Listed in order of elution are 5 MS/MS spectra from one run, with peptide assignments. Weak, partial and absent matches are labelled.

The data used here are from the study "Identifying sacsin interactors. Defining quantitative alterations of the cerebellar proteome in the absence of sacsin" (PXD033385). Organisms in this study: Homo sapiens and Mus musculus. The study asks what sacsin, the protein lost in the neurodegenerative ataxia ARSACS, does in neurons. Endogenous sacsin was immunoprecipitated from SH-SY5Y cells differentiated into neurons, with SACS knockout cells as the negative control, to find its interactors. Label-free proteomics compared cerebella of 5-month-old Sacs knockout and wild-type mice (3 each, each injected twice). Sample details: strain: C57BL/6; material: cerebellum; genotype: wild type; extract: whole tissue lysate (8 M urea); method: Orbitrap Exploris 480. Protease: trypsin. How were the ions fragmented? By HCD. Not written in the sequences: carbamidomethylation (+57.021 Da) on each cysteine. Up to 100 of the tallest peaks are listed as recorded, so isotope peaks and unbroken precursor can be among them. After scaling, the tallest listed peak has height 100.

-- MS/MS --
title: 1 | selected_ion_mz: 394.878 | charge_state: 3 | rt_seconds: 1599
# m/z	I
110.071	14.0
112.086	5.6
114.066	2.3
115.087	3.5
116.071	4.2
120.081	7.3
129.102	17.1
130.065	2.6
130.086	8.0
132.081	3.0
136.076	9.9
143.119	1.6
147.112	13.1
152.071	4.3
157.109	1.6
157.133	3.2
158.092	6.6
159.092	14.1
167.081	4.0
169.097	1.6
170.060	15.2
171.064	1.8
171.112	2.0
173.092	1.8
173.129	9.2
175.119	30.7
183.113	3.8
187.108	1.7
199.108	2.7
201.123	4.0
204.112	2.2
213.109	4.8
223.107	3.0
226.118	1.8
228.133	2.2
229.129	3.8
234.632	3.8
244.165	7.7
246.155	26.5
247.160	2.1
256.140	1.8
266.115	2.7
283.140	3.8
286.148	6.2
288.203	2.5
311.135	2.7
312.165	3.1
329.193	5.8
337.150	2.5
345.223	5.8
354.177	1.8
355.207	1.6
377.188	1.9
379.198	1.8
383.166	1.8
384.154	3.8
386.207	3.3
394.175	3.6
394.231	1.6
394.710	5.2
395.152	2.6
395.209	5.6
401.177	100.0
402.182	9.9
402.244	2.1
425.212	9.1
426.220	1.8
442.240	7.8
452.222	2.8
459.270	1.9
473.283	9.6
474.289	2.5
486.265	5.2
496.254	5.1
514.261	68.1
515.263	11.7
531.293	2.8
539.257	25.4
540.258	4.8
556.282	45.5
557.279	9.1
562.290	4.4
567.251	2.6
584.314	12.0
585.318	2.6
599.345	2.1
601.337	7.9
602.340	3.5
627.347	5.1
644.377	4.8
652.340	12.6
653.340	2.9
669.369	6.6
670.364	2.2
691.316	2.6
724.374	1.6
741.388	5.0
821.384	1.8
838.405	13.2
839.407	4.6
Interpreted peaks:
175.12,y1 +R
246.16,y2 +A
345.22,y3 +V
442.24,y4 +N(-17.03)
556.28,y5 +N
669.37,y6 +L
286.15,b2 +RE
401.18,b3 +D
514.26,b4 +L
627.35,b5 +L
741.39,b6 +N
838.41,b7 +N(-17.03)
157.11,y1-H2O
158.09,y1-NH3
229.13,y2-NH3
425.21,y4-NH3
213.11,y4-NH3++
539.26,y5-NH3
652.34,y6-NH3
383.17,b3-H2O
384.15,b3-NH3
496.25,b4-H2O
821.38,b7-NH3
486.27,a4
143.12,VA-CO internal
171.11,VA internal
228.13,LN internal
311.14,NN(-17.03)V internal
112.09,R-NH3 immonium
247.16,y2 isotope
402.18,b3 isotope
426.22,y4-NH3 isotope
515.26,b4 isotope
540.26,y5-NH3 isotope
653.34,y6-NH3 isotope
839.41,b7 isotope
Likeliest peptide: REDLLNN(-17.03)VAR (70%)

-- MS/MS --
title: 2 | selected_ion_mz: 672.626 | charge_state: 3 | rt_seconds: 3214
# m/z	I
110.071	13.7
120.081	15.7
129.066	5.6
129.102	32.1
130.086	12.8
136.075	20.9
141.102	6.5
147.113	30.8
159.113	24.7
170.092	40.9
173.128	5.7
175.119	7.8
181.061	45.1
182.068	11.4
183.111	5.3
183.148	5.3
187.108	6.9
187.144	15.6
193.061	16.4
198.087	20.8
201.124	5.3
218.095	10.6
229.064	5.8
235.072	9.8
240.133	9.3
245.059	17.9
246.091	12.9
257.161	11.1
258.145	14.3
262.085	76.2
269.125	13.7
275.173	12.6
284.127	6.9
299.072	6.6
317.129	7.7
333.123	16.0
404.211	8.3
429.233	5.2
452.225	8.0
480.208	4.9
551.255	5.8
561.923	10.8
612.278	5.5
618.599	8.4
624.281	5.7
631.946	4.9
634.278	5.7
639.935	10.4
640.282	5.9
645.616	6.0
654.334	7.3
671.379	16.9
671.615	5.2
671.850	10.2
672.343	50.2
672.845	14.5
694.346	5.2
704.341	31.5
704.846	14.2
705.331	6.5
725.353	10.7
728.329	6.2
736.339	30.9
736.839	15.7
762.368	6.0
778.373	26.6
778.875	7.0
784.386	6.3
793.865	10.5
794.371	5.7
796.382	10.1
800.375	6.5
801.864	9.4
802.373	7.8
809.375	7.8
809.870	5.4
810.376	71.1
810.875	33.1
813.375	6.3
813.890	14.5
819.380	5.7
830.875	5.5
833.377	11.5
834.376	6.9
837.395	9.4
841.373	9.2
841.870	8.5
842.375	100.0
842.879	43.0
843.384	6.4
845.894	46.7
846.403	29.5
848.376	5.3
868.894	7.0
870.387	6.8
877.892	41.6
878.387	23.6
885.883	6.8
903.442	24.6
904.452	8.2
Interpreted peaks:
147.11,y1 +K
275.17,y2 +Q
404.21,y3 +E
480.21,y7++
736.34,y11++
793.87,y12++ +D
842.38,y13++ +P
561.92,y13+++
877.89,y14++ +A
262.09,b2 +NM(+15.99)
333.12,b3 +A
129.10,y1-H2O
130.09,y1-NH3
257.16,y2-H2O
258.15,y2-NH3
833.38,y13-H2O++
868.89,y14-H2O++
198.09,b2-CH4SO
245.06,b2-NH3
269.13,b3-CH4SO
640.28,b6-H2O
796.38,b7-H2O
725.35,PDLRQD internal
120.08,F immonium
736.84,y11++ isotope
794.37,y12++ isotope
842.88,y13++ isotope
843.38,y13++ 2nd isotope
878.39,y14++ isotope
Likeliest peptide: NM(+15.99)APDLRQDFNM(+31.99)MEQK (50%); NM(+15.99)APDLRQDFNMM(+31.99)EQK (35%)
Localization is not certain.

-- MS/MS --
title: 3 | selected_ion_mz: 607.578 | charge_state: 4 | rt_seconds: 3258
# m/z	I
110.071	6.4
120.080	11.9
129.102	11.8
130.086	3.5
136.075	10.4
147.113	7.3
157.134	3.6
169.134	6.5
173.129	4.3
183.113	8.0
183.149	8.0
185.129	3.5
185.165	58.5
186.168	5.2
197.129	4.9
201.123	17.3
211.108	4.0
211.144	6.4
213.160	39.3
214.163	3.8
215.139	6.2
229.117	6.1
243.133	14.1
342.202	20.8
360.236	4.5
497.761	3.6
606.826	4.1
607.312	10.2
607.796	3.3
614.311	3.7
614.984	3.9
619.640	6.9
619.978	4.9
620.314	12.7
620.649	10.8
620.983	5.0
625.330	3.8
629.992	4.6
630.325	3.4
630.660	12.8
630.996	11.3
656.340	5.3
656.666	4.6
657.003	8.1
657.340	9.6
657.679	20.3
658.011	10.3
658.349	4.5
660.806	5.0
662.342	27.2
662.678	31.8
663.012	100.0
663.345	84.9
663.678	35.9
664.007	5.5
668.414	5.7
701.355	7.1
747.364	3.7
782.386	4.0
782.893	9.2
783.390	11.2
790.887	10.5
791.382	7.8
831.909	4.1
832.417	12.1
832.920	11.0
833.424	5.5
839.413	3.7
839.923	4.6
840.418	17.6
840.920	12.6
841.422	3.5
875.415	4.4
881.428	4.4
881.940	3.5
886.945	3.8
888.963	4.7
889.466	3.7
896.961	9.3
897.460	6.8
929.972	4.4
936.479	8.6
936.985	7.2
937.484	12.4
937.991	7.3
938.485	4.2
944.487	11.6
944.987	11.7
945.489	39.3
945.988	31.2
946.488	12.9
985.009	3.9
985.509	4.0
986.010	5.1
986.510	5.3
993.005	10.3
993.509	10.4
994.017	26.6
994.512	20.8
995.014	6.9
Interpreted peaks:
147.11,y1 +K
360.24,y3 +GR
747.36,y6 +EEE
875.42,y7 +Q
701.36,y11++
782.89,y12++ +Y
832.42,y13++ +V
888.96,y14++ +I
945.49,y15++ +P(+15.99)
630.66,y15+++
994.02,y16++ +P
663.01,y16+++
213.16,b2 +VL
342.20,b3 +E
129.10,y1-H2O
130.09,y1-NH3
936.48,y15-H2O++
985.01,y16-H2O++
185.17,a2
169.13,VP-CO internal
183.11,PP(+15.99)-CO internal
197.13,VP internal
201.12,EV-CO internal
211.11,PP(+15.99) internal
215.14,LE-CO internal
229.12,EV internal
243.13,LE internal
136.08,Y immonium
186.17,a2 isotope
214.16,b2 isotope
631.00,y15+++ isotope
663.35,y16+++ isotope
663.68,y16+++ 2nd isotope
664.01,y16+++ 3rd isotope
783.39,y12++ isotope
832.92,y13++ isotope
833.42,y13++ 2nd isotope
889.47,y14++ isotope
936.99,y15-H2O++ isotope
937.48,y15-H2O++ 2nd isotope
937.99,y15-H2O++ 3rd isotope
945.99,y15++ isotope
946.49,y15++ 2nd isotope
985.51,y16-H2O++ isotope
986.01,y16-H2O++ 2nd isotope
986.51,y16-H2O++ 3rd isotope
994.51,y16++ isotope
995.01,y16++ 2nd isotope
Likeliest peptide: VLEVPP(+15.99)IVYLRQEQEEEGRK (55%); VLEVP(+15.99)PIVYLRQEQEEEGRK (10%)
Localization is not certain.

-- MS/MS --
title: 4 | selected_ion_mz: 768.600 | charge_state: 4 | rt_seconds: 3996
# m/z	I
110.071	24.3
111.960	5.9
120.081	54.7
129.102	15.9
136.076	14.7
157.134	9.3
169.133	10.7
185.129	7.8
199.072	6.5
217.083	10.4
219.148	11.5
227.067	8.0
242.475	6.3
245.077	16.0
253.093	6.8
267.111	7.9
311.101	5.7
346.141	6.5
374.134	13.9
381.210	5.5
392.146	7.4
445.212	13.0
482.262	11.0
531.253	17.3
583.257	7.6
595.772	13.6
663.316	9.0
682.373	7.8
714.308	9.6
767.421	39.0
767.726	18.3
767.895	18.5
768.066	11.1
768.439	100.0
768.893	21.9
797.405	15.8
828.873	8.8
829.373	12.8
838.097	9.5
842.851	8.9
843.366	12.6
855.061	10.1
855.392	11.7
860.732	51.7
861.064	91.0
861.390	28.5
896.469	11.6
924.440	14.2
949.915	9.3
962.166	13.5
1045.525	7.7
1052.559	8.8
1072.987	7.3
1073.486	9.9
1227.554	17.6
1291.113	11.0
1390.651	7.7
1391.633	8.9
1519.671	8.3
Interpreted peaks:
381.21,y3 +SFK
482.26,y4 +T
682.37,y6 +SL
797.41,y7 +D
896.47,y8 +V
1227.55,y11 +SED
1390.65,y12 +Y
1519.67,y13 +E
828.87,y14++ +H
1072.99,y18++
860.73,y22+++
245.08,b2 +ED
392.15,b3 +F
129.10,y1-H2O
227.07,b2-H2O
374.13,b3-H2O
217.08,a2
267.11,HE internal
714.31,PSNHFM internal
110.07,H immonium
120.08,F immonium
136.08,Y immonium
829.37,y14++ isotope
861.06,y22+++ isotope
1073.49,y18++ isotope
Likeliest peptide: EDFVPSNHFMPIHEYSEDVDSLTSFK via the M+1 peak (98%)
Formula: C138H196N32O46S | Share of listed intensity explained: 47% | Cleavages seen: 13 of 25

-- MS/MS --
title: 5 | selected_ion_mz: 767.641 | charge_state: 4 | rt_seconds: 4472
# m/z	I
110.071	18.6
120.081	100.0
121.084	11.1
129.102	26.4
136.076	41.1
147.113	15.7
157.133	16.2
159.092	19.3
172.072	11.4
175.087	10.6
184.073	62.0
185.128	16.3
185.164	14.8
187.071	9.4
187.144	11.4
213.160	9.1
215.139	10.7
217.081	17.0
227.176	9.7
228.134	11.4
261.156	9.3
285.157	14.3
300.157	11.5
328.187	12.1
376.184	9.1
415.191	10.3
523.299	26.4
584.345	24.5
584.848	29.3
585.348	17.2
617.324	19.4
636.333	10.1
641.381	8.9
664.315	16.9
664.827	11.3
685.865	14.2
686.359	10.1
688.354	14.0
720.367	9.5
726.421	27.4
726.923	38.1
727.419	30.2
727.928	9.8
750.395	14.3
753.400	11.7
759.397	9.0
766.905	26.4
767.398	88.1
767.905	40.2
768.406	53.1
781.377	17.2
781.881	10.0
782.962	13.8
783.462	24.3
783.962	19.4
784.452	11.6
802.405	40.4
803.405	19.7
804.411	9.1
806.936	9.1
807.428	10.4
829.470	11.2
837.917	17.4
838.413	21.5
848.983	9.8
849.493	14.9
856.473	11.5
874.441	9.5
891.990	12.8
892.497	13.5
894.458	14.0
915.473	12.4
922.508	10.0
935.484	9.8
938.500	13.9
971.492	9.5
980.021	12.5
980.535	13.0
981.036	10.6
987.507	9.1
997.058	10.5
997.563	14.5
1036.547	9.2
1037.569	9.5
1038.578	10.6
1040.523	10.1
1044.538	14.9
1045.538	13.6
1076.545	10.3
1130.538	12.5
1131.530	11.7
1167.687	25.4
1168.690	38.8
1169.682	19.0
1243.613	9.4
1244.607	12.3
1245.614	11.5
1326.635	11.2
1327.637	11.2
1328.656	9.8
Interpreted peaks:
147.11,y1 +K
261.16,y2 +N
376.18,y3 +D
617.32,y5 +LQ
688.35,y6 +A
802.41,y7 +N
915.47,y8 +I
1040.52,b20++
129.10,y1-H2O
300.16,y5-H2O++
1326.64,b14-H2O
228.13,IGG internal
110.07,H immonium
120.08,F immonium
159.09,W immonium
121.08,F immonium isotope
803.41,y7 isotope
804.41,y7 2nd isotope
1327.64,b14-H2O isotope
Likeliest peptide: FWGPSGAESVIGGVHVWLAEAINALQDNK via the M+2 peak (85%)
Formula: C140H209N37O41 | Share of listed intensity explained: 21% | Cleavages seen: 8 of 28